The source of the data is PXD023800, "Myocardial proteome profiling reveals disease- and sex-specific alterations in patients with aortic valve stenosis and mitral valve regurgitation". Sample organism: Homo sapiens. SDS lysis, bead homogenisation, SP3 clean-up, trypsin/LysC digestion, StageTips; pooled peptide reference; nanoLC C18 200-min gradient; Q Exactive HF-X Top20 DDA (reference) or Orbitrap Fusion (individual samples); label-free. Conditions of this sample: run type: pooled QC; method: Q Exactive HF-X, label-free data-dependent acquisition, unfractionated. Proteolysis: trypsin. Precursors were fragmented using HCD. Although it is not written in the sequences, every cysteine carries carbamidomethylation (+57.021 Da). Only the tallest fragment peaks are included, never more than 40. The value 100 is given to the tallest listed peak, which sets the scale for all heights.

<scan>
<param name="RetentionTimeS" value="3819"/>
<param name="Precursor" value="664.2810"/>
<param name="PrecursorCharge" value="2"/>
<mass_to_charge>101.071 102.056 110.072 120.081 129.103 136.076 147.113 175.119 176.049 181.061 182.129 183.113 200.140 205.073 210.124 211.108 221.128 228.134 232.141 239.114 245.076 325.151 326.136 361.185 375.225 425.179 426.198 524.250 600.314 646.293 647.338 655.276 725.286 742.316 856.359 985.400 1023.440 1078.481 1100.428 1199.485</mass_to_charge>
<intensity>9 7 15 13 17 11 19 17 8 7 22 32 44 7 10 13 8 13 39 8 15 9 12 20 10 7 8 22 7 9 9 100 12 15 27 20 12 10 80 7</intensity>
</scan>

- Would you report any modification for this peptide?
  Yes: dioxidation on W6.

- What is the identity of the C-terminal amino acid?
  Arginine [R].

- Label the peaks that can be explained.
  y1 175.119, y2 232.141, y3 361.185, y4 524.250, y5 742.316, y6 856.359, y7 985.400, y8 1100.428, b2 228.134, y5-NH3 725.286, b2-H2O 210.124, b2-NH3 211.108, b3-H2O 325.151, b3-NH3 326.136, a1 101.071, a2 200.140, prec-H2O++ 655.276, DE internal 245.076, imm E 102.056, imm Y 136.076

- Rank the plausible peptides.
  QVDENW[Dioxidation]YEGR
Estimated confidence: very likely

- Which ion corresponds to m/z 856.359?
  It is y6 at m/z 856.359: the last 6 residues (NWYEGR), charge 1+.

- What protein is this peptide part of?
  Sorbin and SH3 domain-containing protein 1 (SORBS1, Q9BX66), residues 899 to 908.

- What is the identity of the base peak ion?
  The m/z 655.276 peak is prec-H2O++, meaning the whole peptide after loss of water.